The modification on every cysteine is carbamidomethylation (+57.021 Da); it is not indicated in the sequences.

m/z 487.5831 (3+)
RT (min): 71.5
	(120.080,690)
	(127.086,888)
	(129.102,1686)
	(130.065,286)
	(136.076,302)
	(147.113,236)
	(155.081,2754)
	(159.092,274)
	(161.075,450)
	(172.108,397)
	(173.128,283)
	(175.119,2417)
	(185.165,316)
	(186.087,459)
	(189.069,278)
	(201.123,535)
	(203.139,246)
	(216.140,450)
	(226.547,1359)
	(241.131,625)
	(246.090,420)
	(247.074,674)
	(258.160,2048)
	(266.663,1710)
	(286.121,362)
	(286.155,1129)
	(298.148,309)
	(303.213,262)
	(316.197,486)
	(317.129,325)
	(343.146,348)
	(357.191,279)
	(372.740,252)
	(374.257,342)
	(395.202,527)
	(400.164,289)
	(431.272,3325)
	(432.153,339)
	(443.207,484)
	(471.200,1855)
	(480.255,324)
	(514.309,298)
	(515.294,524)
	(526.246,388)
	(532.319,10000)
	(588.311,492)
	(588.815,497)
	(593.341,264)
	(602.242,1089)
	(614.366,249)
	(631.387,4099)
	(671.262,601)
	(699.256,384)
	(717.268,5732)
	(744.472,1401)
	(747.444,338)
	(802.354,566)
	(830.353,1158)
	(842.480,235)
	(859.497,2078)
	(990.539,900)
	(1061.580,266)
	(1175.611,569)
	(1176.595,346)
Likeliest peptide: PGMGGAMDLVTGAKR
Confidence in the match: 99%
Modified residues: none | Chemical formula: C60H105N19O19S2 | Theoretical neutral mass: 1459.7276 Da | Precursor mass error: -0.1 ppm | Share of listed intensity explained: 79% | Protein match: 3-oxoacid CoA-transferase, B subunit (Ferpe_0537, H9UAY2) | Peptide ends: one end was not made by the enzyme | Order taken from the database: P1-G2, G12-A13
Annotation: 175.119 [y1], 303.213 [y2], 431.272 [y4], 216.140 [y4²⁺], 532.319 [y5], 266.663 [y5²⁺], 631.387 [y6], 316.197 [y6²⁺], 744.472 [y7], 372.740 [y7²⁺], 859.497 [y8], 990.539 [y9], 1061.580 [y10], 1175.611 [y12], 588.311 [y12²⁺], 155.081 [b2], 286.121 [b3], 343.146 [b4], 400.164 [b5], 471.200 [b6], 602.242 [b7], 717.268 [b8], 830.353 [b9], 514.309 [y5-H2O], 515.294 [y5-NH3], 614.366 [y6-NH3], 842.480 [y8-NH3], 699.256 [b8-H2O], 127.086 [a2], 443.207 [a6], 802.354 [a9], 161.075 [internal GM-CO], 173.128 [internal VT-CO], 186.087 [internal GGA], 189.069 [internal GM], 201.123 [internal VT], 246.090 [internal GMG], 247.074 [internal MD], 317.129 [internal MGGA], 588.815 [y12²⁺+i]

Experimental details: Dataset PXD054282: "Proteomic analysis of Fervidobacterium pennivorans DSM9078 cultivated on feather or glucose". Taxon: Fervidobacterium pennivorans DSM 9078. Sample details: strain: DSM 9078; genome: CP003260. Proteolysis was carried out with trypsin. Mass spectrometer: Orbitrap Exploris 480.